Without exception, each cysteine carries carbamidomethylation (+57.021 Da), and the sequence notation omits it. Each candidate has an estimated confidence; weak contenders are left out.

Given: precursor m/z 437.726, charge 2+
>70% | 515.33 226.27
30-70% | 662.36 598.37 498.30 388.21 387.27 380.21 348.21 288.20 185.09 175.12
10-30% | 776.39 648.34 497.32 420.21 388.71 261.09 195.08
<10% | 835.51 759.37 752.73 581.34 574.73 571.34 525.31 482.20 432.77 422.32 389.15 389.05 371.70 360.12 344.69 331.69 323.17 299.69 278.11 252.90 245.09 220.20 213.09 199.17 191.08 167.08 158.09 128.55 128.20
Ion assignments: [(175.12, "y1"), (288.20, "y2"), (387.27, "y3"), (515.33, "y4"), (662.36, "y5"), (331.69, "y5++"), (380.21, "y6++"), (213.09, "b2"), (360.12, "b3"), (158.09, "y1-NH3"), (497.32, "y4-H2O"), (498.30, "y4-NH3"), (598.37, "y5-CH4SO"), (299.69, "y5-CH4SO++"), (323.17, "y5-NH3++"), (348.21, "y6-CH4SO++"), (371.70, "y6-NH3++"), (195.08, "b2-H2O"), (185.09, "a2"), (245.09, "internal PM(+15.99)")]
Best match: DPM(+15.99)QVLR, 0.99
Calculated mass: 873.4378 Da
Cleavages seen: 6 of 6
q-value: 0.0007
Residues the ladder does not order: none

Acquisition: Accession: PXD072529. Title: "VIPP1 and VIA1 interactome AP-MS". Species in the dataset: Synechocystis sp. PCC 6803 and Chlamydomonas reinhardtii. Sample conditions: extract: co-immunoprecipitation eluate, in-gel trypsin digest. The peptides result from digestion with trypsin. The experiment used HCD for fragmentation.